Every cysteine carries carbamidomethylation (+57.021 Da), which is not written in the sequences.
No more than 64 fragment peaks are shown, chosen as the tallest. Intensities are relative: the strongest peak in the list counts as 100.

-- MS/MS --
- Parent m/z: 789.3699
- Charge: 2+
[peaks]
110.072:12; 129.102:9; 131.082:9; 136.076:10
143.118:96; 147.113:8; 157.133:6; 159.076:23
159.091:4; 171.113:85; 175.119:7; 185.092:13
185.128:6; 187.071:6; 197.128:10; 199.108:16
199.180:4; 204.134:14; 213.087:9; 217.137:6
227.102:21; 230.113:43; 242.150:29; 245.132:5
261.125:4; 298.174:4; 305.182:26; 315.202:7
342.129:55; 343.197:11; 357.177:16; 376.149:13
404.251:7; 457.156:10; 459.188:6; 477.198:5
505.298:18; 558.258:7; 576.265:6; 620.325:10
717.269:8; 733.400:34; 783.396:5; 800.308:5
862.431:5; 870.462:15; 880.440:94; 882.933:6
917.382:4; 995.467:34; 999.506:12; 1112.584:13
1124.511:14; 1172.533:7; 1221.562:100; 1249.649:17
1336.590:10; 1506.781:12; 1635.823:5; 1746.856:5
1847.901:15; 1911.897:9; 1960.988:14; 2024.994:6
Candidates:
- GLADPEDPYDTVTGK (prob. 99%)
Modifications: none; Error: -0.3 ppm; Intensity explained: 72%; Cleavages seen: 12 of 14; Protein's organism: Spodoptera frugiperda
Fragment ions: 129.102 -> y1-H2O, 131.082 -> internal TG-CO, 136.076 -> immonium Y, 143.118 -> a2, 147.113 -> y1, 157.133 -> internal LA-CO, 159.076 -> internal TG, 171.113 -> b2, 185.092 -> internal DP-CO, 185.128 -> internal LA, 187.071 -> internal AD, 199.108 -> internal PE-CO, 204.134 -> y2, 213.087 -> internal DP, 227.102 -> internal PE, 242.150 -> b3, 261.125 -> internal PY, 305.182 -> y3, 342.129 -> internal DPE, 357.177 -> b4, 376.149 -> internal DPY, 404.251 -> y4, 457.156 -> internal DPED, 477.198 -> internal PYDT, 505.298 -> y5, 576.265 -> internal PYDTV, 620.325 -> y6, 717.269 -> internal PEDPYD, 862.431 -> y8-H2O, 880.440 -> y8, 995.467 -> y9, 1124.511 -> y10, 1221.562 -> y11, 1336.590 -> y12

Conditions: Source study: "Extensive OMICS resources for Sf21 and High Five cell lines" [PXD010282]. Species listed for the study: Spodoptera frugiperda and Trichoplusia ni. Recorded for this sample: strain: Sf21; material: cells; extract: tryptic peptides, high pH reversed-phase prefractionated; method: MaxQuant Andromeda peak list, HCD FTMS. Digestion enzyme: trypsin. Charge deconvolution was applied to those fragments whose charge was readable.